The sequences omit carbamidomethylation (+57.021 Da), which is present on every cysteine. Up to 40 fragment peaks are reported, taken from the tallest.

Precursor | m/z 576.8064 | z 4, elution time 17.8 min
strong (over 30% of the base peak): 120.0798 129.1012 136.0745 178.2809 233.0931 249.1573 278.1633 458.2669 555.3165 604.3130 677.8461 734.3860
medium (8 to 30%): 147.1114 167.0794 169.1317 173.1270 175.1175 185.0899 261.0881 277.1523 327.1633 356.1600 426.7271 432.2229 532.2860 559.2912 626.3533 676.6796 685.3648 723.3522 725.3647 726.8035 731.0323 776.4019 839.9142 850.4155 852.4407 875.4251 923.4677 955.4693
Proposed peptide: IYSLKIECGPKYPEAPPSVR, 0.90
Calculated mass: 2303.1984 Da
Mass error: -0.8 ppm
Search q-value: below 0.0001
Observed mass: 2303.196 Da
Fragment ions:
  136.07 immonium Y
  167.08 int. PS-H2O
  175.12 y1
  185.09 int. PS
  249.16 a2
  277.15 b2
  278.16 y5^2
  426.73 y8^2
  458.27 y4
  555.32 y5
  626.35 y6
  676.68 y18^3
  731.03 y19^3
  839.91 b14^2
  850.42 y15^2
  852.44 y8
  875.43 b15^2

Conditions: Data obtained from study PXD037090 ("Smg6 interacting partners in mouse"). Organism of origin: Mus musculus. Experimental condition: material: chromatoid body from testis; genotype: control (Smg6 floxed, Ngn3-Cre negative); extract: DDX4 immunoprecipitation (chromatoid body isolation). The digest was prepared with trypsin. Setup: LTQ Orbitrap Elite, HCD.